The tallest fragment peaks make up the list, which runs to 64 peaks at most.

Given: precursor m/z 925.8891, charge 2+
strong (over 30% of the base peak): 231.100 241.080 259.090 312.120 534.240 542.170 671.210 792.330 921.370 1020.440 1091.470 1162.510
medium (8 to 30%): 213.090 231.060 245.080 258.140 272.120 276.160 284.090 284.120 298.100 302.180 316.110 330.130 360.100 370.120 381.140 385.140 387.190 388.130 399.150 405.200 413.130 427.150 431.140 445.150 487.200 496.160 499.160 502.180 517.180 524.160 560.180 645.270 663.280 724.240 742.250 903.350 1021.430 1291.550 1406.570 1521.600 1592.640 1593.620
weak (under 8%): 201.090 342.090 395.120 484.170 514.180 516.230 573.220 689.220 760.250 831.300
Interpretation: EEEKNKGDEEEEEEK
Chance of being right: 95%
Molecular formula: C73H115N19O37
Mass error: -3.5 ppm
Bond coverage: 9 of 14
Observed mass: 1849.764 Da
Order not fixed by the main ion series: N5-D8, E14-K15
Fragment annotation: 276.160: y2, 405.200: y3, 534.240: y4, 663.280: y5, 792.330: y6, 921.370: y7, 259.090: b2, 388.130: b3, 516.230: b4, 258.140: y2-H2O, 387.190: y3-H2O, 645.270: y5-H2O, 903.350: y7-H2O, 241.080: b2-H2O, 370.120: b3-H2O, 231.100: a2, 431.140: int GDEE, 517.180: int EEEE

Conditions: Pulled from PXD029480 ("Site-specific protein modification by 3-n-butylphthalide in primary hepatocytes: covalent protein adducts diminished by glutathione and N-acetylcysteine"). The sample material stems from Rattus norvegicus. Primary rat hepatocyte proteins digested and analysed by LC-MS/MS on a Q Exactive HF-X to identify 3-OH-NBP-modified Cys, Lys and Ser sites. Protease: trypsin. Instrument for these spectra: Q Exactive HF-X.